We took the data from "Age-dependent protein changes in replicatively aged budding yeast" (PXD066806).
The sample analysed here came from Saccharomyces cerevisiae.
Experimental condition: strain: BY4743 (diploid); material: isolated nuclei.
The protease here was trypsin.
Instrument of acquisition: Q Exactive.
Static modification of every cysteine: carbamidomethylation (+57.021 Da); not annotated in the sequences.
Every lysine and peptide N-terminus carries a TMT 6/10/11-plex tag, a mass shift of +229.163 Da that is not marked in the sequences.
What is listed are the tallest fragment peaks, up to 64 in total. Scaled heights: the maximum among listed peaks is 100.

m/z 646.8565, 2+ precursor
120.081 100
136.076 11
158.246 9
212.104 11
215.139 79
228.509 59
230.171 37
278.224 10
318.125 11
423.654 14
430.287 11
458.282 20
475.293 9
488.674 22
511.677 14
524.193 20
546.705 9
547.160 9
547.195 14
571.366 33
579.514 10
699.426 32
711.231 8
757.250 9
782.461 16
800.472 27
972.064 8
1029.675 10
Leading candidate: DLLQTMFPV
Confidence in the match: 0.99
PTMs: only the fixed ones
Molecular formula: C57[13C]4H98N11[15N]O16S
Matched intensity: 57%
Backbone bonds with an ion: 5 of 8
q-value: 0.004
Source protein: Acetyl-CoA carboxylase (ACC1, Q00955)
Location: 613-621
Observed mass: 1291.698 Da
Specificity: one end was not made by the enzyme
Peak labels: [(120.081, "immonium F"), (215.139, "y2"), (230.171, "whole tag"), (430.287, "a2"), (458.282, "b2"), (571.366, "b3"), (699.426, "b4"), (782.461, "b5-H2O"), (800.472, "b5")]